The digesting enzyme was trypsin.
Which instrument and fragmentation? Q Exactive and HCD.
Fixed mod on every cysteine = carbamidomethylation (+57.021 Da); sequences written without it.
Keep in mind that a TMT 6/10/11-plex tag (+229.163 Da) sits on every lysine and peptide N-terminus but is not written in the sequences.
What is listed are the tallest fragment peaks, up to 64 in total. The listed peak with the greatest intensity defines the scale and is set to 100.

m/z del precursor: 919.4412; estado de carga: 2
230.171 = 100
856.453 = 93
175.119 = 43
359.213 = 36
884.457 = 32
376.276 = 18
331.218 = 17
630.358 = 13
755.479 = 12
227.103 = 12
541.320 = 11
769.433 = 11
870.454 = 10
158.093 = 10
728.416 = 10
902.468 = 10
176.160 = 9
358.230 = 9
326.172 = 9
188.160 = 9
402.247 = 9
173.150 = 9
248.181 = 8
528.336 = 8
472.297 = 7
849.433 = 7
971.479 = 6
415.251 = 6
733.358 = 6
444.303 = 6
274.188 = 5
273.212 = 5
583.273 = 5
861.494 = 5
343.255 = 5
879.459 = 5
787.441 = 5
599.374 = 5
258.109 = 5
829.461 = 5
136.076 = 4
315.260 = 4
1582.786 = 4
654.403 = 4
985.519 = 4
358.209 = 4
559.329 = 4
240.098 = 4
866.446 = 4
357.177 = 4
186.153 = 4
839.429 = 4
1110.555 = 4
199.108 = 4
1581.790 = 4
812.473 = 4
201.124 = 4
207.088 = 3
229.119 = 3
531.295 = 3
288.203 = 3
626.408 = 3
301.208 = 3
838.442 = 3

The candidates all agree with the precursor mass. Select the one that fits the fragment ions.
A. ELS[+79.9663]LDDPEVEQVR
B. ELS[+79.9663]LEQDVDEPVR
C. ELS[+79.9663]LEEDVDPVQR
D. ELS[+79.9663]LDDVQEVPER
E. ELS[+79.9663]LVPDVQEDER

Choice A (ELS[+79.9663]LDDPEVEQVR). b and y ions matched: 9 for A, 4 for B, 4 for C, 5 for D and 3 for E.

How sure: 99%
Peaks accounted for: 158.093 is y_1-NH3+ | 175.119 is y_1+ | 199.108 is internal PE-CO | 201.124 is internal LD-CO | 227.103 is internal PE | 229.119 is internal LD | 230.171 is whole tag | 240.098 is internal EQ-H2O | 258.109 is internal EQ | 274.188 is y_2+ | 326.172 is internal PEV | 331.218 is a_1+ | 357.177 is internal VEQ | 359.213 is b_1+ | 402.247 is y_3+ | 444.303 is a_2+ | 472.297 is b_2+ | 531.295 is y_4+ | 541.320 is b_3-H3PO4+ | 583.273 is internal PEVEQ | 630.358 is y_5+ | 654.403 is b_4-H3PO4+ | 769.433 is b_5-H3PO4+ | 838.442 is y_7-H2O+ | 839.429 is y_7-NH3+ | 856.453 is y_7+ | 870.454 is prec-H3PO4++ | 884.457 is b_6-H3PO4+ | 971.479 is y_8+ | 1110.555 is b_8-H3PO4+